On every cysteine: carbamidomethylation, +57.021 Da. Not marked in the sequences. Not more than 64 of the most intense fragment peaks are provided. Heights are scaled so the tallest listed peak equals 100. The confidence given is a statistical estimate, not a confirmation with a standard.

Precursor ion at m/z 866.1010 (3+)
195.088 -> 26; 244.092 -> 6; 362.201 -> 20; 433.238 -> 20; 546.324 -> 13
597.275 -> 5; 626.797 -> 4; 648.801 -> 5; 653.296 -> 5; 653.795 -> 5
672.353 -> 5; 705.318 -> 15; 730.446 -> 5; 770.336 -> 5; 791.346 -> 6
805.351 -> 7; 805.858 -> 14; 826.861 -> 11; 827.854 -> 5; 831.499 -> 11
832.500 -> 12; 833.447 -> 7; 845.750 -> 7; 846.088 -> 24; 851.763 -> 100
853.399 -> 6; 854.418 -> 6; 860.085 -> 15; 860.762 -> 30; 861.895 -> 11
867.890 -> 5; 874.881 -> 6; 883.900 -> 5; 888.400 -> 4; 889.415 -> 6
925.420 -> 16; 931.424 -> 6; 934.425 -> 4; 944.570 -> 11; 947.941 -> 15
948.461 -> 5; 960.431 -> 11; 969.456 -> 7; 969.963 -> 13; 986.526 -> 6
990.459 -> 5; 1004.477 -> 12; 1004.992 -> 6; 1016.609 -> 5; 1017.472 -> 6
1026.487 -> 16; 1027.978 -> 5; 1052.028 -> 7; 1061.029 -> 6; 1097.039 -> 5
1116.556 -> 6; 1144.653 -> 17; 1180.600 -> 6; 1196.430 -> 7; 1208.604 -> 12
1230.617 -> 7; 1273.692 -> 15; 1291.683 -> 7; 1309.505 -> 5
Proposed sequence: (+43.01)-HGKEYCLGPTHEEAITALIASQK, almost certain, 99%
Modified residues: carbamylation on the N-terminus
Chemical formula: C112H178N32O37S
Intensity explained: 35%
Backbone bonds with an ion: 12 of 22
Source protein: Probable proline--tRNA ligase, mitochondrial (PARS2, Q7L3T8)
Fragment matches: y3 +SQK 362.201, y4 +A 433.238, y5 +I 546.324, y7 +AL 730.446, y8 +T 831.499, y9 +I 944.570, y11 +EA 1144.653, y12 +E 1273.692, y16²⁺ 833.447, y22²⁺ 1208.604, b7 931.424, b13²⁺ 791.346, b14²⁺ +A 826.861, b17²⁺ +ITA 969.456, b11-H2O²⁺ 653.296, b11-NH3²⁺ 653.795, b15-NH3²⁺ 874.881, b16-NH3²⁺ 925.420, b17-H2O²⁺ 960.431, b18-NH3²⁺ 1017.472, p-H2O³⁺ 860.085, b17²⁺ 13C 969.963

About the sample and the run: Derived from Homo sapiens. The sample was digested using trypsin. The experiment used HCD for fragmentation.